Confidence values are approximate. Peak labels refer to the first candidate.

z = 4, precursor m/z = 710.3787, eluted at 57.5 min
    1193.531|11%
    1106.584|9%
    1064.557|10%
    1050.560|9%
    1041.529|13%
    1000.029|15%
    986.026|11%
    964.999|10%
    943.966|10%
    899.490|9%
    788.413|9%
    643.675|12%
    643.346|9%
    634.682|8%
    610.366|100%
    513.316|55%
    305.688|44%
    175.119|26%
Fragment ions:
* 175.119 = y_1
* 305.688 = y_5++
* 513.316 = y_4
* 610.366 = y_5
* 643.346 = b_18+++
* 643.675 = b_18+++ 13C
* 788.413 = b_14++
* 899.490 = y_16++
* 1000.029 = b_19++
* 1041.529 = b_10
* 1064.557 = b_20++
First choice: AAALRATQEELQHRPSPAAETPPLQR
Est. probability: 0.90
Modifications: none | Formula: C121H200N40O39 | Calculated monoisotopic mass: 2837.4896 Da | Intensity explained: 81% | From protein: Epidermal growth factor receptor kinase substrate 8-like protein 1 (EPS8L1, A0A9L0RE96) | Location: 168-193 | Protein's organism: Equus caballus | Precursor neutral mass: 2837.486 Da

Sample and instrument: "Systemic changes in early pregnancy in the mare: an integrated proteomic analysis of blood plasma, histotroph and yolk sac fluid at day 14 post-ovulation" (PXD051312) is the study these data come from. Sample organism: Equus caballus. Proteolysis: trypsin. Precursors were fragmented using HCD.